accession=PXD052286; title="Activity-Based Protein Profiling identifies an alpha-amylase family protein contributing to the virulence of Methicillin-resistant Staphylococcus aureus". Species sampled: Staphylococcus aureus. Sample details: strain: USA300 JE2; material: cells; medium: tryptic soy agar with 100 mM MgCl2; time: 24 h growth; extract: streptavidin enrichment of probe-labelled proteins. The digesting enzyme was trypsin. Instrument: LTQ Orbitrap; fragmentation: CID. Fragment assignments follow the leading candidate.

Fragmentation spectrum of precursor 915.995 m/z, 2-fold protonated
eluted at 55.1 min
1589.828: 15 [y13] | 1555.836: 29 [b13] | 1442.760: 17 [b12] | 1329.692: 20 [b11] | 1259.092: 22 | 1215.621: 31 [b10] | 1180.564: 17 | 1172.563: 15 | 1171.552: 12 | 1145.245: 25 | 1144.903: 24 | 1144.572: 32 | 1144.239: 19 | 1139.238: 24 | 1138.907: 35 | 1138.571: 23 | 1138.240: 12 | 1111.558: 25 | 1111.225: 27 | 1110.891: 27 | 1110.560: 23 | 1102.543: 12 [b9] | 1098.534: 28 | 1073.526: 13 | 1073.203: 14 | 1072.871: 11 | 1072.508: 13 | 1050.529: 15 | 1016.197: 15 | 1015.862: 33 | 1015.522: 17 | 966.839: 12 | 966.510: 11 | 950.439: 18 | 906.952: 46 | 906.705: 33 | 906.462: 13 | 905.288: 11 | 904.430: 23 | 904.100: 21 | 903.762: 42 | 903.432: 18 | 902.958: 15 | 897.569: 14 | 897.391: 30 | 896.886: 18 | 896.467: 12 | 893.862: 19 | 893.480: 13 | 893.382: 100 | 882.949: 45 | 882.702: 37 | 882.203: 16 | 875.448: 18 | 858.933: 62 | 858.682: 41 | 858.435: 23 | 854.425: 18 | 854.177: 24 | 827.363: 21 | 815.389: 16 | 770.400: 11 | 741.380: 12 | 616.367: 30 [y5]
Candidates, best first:
* IQFLNEEDLINLIKE, probability 90%
Modifications: none | Theoretical neutral mass: 1829.9775 Da | Share of listed intensity explained: 10% | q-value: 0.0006 | Species: Staphylococcus aureus | Neutral mass: 1829.975 Da | Order taken from the database: I1-Q2, F3-L9, K14-E15